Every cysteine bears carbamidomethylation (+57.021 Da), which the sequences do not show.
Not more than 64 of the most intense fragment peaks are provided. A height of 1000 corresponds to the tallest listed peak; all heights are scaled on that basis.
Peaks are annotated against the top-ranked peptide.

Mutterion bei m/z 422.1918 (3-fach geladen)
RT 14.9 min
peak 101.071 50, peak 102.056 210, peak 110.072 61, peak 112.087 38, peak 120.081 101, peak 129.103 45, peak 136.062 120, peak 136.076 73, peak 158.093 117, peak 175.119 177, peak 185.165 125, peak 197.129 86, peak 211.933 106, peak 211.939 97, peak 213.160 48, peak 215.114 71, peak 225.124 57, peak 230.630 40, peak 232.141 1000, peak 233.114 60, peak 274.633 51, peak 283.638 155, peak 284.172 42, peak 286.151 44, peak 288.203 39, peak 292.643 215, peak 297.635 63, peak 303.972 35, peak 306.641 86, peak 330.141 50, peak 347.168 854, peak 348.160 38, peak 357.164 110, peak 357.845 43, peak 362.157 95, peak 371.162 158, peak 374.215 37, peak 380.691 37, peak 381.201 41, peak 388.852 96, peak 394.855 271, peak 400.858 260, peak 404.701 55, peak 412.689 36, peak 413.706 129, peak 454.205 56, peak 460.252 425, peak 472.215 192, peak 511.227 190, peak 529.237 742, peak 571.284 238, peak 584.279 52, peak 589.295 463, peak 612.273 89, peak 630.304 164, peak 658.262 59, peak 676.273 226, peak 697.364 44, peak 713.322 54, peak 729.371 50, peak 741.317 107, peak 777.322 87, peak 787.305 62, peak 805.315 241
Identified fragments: 232.14 (y2), 347.17 (y3), 529.24 (b5), 589.30 (y5), 460.25 (y4), 400.86 (precursor-CH4SO 3+), 805.32 (b7), 571.28 (y5-H2O), 676.27 (b6), 102.06 (a1), 472.22 (b4), 511.23 (b5-H2O), 175.12 (y1), 158.09 (y1-NH3), 741.32 (b7-CH4SO), 612.27 (b6-CH4SO), 777.32 (a7), 215.11 (y2-NH3), 787.31 (b7-H2O), 658.26 (b6-H2O), 454.21 (b4-H2O), 330.14 (y3-NH3), 286.15 (b2), 230.63 (y4 2+), 112.09 (imm. R-NH3)
Shortlist:
#1 ERAN[+0.9840]GM[+15.9949]ELDGR - 99%
Molecular formula: C48H81N17O21S | Monoisotopic mass: 1263.5514 Da | Mass error: +1.7 ppm | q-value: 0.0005

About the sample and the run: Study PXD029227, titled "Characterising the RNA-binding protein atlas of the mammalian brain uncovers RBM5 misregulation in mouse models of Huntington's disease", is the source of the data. The sample was obtained from Mus musculus. Sample details: material: brain hemisphere dissociated cells; genotype: wild type (R6/2 littermate); treatment: UV cross-linked (254 nm); extract: oligo(dT) pull-down of RNA-bound peptides; method: Q Exactive HF, C18 nanoLC, DDA. Protease: trypsin. How were the ions fragmented? By HCD.